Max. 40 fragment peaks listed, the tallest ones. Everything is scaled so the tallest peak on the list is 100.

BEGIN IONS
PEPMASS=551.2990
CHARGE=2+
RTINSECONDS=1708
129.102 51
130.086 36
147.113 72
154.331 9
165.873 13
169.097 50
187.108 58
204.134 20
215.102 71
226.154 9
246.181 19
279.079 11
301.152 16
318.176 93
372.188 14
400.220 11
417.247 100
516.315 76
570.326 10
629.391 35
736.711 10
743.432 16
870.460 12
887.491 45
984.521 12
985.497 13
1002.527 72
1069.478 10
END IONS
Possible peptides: {"VDGSNLVVNGK": "confident, 99%"}
Modified residues: none; Molecular formula: C46H80N14O17; Monoisotopic mass: 1100.5826 Da; Explained intensity: 85%; Source protein: Glyceraldehyde-3-phosphate dehydrogenase (gap, A0A0D7XTZ6); Observed mass: 1100.583 Da; Residues whose order the peaks leave open: G3-S4
Labelled peaks: 129.10 -> y1-H2O | 130.09 -> y1-NH3 | 147.11 -> y1 | 187.11 -> a2 | 204.13 -> y2 | 215.10 -> b2 | 301.15 -> y3-NH3 | 318.18 -> y3 | 372.19 -> int. GSNL | 400.22 -> y4-NH3 | 417.25 -> y4 | 516.32 -> y5 | 629.39 -> y6 | 743.43 -> y7 | 870.46 -> y9-NH3 | 887.49 -> y9 | 984.52 -> y10-H2O | 985.50 -> y10-NH3 | 1002.53 -> y10

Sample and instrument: Sample origin: Bacillus amyloliquefaciens. Conditions of this sample: strain: Ba168 (CGMCC 6462); material: culture supernatant proteins; medium: inorganic nitrogen medium (glucose, ammonium sulfate); time: 72 h; extract: ammonium sulfate precipitate, tryptic digest. The protease used was trypsin. Spectrometer: Q Exactive.